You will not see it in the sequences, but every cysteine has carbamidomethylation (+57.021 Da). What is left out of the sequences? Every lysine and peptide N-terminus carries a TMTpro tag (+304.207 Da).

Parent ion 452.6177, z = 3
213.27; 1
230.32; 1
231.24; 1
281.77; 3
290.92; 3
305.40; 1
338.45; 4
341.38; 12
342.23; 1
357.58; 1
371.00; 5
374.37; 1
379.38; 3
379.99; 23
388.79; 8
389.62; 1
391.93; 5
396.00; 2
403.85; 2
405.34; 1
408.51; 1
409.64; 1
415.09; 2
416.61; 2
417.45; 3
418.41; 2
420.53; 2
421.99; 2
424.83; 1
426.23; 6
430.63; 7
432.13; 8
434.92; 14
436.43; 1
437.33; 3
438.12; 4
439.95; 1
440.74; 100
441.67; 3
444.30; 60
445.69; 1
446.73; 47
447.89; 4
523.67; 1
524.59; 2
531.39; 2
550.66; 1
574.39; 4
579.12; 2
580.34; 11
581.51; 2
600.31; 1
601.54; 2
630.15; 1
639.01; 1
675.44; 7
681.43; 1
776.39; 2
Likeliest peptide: GVLTTEK
Match confidence: moderate
Runners-up: VLTGTEK - very low
More than one peptide fits the precursor and some of the fragments.
Observed mass: 1354.831 Da
Peak annotations (first sequence): 580.34 y2, 290.92 y2++, 341.38 y3++, 391.93 y4++, 574.39 b3, 675.44 b4, 338.45 b4++, 776.39 b5, 388.79 b5++, 379.99 b5-H2O++, 444.30 b6-H2O++, 446.73 precursor-H2O+++, 581.51 y2 isotope

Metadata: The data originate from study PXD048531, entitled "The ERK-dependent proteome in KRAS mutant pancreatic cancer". The origin of the sample is Homo sapiens. The study maps ERK-dependent protein and phosphosite changes in KRAS mutant pancreatic cancer cell lines treated with the selective ERK1/2 inhibitor SCH772984 or DMSO for 1 and 24 h. Each cell line forms one TMTpro 16-plex set (quadruplicates per condition and time), fractionated by high-pH reversed phase and analysed for global proteome and Fe-NTA/TiO2-enriched phosphoproteome. Sample conditions: material: cultured cells; health: pancreatic ductal adenocarcinoma (KRAS mutant); extract: total peptides (global proteome); multiplexed conditions: SCH772984 1 uM vs vehicle (DMSO), 1 h and 24 h; fraction: 8. enzyme=trypsin. Fragmentation: CID; instrument: Orbitrap Fusion Lumos. The fragment scans are low resolution (about ±0.5 m/z).